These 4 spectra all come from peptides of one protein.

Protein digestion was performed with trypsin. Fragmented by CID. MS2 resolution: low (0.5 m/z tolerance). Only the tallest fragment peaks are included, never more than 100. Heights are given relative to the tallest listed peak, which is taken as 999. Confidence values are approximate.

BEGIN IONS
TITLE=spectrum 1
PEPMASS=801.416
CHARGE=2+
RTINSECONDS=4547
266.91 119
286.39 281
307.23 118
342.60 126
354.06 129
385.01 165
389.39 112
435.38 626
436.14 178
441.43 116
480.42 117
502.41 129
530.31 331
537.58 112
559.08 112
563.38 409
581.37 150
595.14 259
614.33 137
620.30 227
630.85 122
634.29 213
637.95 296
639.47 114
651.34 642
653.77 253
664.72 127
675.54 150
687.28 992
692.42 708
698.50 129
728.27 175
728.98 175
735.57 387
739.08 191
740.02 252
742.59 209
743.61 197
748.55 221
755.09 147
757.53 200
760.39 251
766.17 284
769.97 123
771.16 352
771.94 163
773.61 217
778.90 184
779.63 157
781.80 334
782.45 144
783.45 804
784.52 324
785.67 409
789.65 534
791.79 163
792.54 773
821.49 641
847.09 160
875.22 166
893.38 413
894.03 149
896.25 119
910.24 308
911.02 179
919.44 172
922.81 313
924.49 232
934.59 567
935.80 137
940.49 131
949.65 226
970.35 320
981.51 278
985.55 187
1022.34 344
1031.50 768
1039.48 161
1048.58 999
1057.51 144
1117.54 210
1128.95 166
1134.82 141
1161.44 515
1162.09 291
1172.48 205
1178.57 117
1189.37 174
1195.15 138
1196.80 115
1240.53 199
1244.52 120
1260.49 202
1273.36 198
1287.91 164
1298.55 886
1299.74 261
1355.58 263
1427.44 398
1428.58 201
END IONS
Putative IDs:
- DILVLNLEEQMER [0.99]
Interpreted peaks: 435.38: y3; 441.43: b4; 563.38: y4; 581.37: y9^2; 692.42: y5; 781.80: b7; 792.54: precursor-18^2; 821.49: y6; 934.59: y7; 1039.48: b9; 1048.58: y8; 1161.44: y9

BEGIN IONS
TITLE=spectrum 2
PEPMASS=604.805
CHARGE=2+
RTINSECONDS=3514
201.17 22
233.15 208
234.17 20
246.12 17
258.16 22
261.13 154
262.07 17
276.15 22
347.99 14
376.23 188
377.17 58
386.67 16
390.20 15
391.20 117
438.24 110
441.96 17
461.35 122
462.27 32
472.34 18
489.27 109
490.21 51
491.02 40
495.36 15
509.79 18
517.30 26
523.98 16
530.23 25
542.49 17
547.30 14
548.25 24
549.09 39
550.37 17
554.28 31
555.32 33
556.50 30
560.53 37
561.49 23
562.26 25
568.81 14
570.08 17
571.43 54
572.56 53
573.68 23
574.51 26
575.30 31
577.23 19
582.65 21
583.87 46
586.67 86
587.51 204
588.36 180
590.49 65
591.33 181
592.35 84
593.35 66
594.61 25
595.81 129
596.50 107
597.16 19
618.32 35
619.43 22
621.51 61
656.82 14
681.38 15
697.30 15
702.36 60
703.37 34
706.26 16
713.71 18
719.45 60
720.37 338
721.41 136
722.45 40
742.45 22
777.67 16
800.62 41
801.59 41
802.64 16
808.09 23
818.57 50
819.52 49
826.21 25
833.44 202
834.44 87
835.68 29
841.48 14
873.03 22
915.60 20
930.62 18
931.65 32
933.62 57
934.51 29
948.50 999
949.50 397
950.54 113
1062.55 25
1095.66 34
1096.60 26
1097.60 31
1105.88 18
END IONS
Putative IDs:
- LFDIETVDEK [0.99]
Interpreted peaks: 233.15: a2; 258.16: y2-18; 261.13: b2; 276.15: y2; 376.23: b3; 377.17: b3 13C; 391.20: y3; 461.35: a4; 489.27: b4; 548.25: y9^2; 591.33: y5; 592.35: y5 13C; 595.81: precursor-18^2; 618.32: b5; 719.45: b6; 720.37: y6; 721.41: y6 13C; 818.57: b7; 833.44: y7; 834.44: y7 13C; 933.62: b8; 934.51: b8 13C; 948.50: y8; 949.50: y8 13C; 1062.55: b9; 1095.66: y9; 1096.60: y9 13C

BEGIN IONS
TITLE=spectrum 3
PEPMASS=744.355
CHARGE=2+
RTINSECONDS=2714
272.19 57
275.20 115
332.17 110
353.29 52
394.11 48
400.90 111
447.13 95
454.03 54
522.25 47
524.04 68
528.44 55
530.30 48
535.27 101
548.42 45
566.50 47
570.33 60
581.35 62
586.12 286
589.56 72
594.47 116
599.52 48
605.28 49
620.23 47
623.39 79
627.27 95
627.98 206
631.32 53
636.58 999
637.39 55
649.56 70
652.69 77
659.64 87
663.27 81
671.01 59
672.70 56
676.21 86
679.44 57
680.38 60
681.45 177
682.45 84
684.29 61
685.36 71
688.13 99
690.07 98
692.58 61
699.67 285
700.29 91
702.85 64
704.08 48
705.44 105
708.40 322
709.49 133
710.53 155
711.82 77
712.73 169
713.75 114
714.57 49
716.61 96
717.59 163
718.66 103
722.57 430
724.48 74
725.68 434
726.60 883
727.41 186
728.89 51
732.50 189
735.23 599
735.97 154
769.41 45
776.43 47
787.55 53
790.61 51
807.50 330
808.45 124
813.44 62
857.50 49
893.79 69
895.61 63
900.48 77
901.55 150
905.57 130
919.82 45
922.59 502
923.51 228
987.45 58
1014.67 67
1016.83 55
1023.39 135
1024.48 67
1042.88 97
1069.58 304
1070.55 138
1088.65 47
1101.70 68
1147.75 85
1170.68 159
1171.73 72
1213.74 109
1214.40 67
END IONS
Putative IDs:
- TDTTFDVNFGDKK [0.99]
Interpreted peaks: 275.20: y2; 535.27: y9^2; 548.42: b5-18; 586.12: y10^2; 594.47: y5; 636.58: y11^2; 663.27: b6-18; 681.45: b6; 682.45: b6 13C; 708.40: y6; 709.49: y6 13C; 735.23: precursor-18^2; 807.50: y7; 808.45: y7 13C; 922.59: y8; 923.51: y8 13C; 1069.58: y9; 1070.55: y9 13C; 1170.68: y10; 1171.73: y10 13C

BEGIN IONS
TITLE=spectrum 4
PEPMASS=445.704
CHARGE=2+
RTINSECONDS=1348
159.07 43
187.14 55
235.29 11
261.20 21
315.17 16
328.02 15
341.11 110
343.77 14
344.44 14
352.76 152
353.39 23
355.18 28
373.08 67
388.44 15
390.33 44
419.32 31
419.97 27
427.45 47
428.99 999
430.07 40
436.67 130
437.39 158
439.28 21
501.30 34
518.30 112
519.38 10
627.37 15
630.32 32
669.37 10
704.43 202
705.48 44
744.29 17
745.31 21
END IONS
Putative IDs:
- DAWQENK [0.99]
Interpreted peaks: 187.14: b2; 261.20: y2; 352.76: y5^2; 355.18: b3-18; 373.08: b3; 390.33: y3; 436.67: precursor-18^2; 518.30: y4; 519.38: y4 13C; 630.32: b5; 704.43: y5; 705.48: y5 13C

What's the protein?
Alpha-1,4 glucan phosphorylase (SAMN02745229_03472, A0A1M6D8T3, Butyrivibrio fibrisolvens).

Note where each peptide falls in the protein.
DILVLNLEEQMER (8-20), DAWQENK (160-166), TDTTFDVNFGDKK (172-184), LFDIETVDEK (206-215).

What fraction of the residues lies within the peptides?
43 of 770 amino acid residues (6%).